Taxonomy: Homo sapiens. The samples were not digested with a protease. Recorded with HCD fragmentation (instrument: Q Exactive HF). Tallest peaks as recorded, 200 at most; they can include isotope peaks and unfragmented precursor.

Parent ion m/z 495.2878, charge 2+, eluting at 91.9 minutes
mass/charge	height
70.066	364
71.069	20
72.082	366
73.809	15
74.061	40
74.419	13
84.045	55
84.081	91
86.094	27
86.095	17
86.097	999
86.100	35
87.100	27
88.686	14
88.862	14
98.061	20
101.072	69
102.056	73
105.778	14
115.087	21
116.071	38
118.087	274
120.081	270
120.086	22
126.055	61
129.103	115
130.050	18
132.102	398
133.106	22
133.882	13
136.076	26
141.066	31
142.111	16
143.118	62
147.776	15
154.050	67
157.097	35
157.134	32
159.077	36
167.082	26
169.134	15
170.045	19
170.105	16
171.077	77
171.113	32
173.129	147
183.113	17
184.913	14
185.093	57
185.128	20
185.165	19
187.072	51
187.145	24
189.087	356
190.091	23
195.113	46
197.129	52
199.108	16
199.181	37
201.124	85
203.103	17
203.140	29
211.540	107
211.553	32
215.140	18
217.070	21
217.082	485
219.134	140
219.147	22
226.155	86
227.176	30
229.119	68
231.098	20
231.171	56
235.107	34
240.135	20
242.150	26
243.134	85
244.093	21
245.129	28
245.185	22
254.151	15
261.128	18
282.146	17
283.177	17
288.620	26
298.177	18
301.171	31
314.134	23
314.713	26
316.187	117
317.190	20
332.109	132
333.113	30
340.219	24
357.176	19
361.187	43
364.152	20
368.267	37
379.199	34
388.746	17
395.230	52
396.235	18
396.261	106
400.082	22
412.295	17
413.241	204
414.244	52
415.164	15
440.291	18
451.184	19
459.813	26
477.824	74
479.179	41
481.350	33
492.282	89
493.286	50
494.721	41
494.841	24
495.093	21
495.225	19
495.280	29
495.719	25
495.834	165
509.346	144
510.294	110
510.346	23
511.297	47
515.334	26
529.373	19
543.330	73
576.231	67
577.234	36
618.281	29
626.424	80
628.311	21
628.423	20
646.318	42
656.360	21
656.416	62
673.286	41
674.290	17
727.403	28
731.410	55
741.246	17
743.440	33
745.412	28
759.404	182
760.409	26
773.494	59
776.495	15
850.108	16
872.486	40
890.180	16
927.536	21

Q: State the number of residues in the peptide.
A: The peptide is 9 residues long.

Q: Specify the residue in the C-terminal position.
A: Valine, V.

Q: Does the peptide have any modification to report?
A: No modifications to list.

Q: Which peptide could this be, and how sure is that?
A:
1. SEFPKGIIV - 95%

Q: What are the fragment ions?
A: 70.066 P immonium, 71.069 P immonium 13C, 72.082 V immonium, 84.045 E-H2O immonium, 84.081 K-NH3 immonium, 86.097 L/I immonium, 87.100 L/I immonium 13C, 102.056 E immonium, 118.087 y1+, 120.081 F immonium, 143.118 internal GI-CO, 171.113 internal GI, 189.087 a2+, 190.091 a2+ 13C, 199.181 internal II-CO, 217.082 b2+, 226.155 internal PK, 227.176 internal II, 231.171 y2+, 245.129 internal FP, 283.177 internal PKG, 364.152 b3+, 396.261 internal PKGI, 412.295 internal KGII, 509.346 internal PKGII, 510.346 internal PKGII 13C, 529.373 y5+, 626.424 y6+, 628.311 b6-H2O+, 646.318 b6+, 731.410 a7+, 759.404 b7+, 760.409 b7+ 13C, 773.494 y7+, 872.486 b8+
Probably mixed in: SEDFPPPSL, charge 2, m/z 494.74; its peaks: 132.102 y1+, 219.134 y2+, 316.187 y3+, 332.109 b3+, 413.241 y4+, 479.179 b4+, 510.294 y5+, 576.231 b5+, 673.286 b6+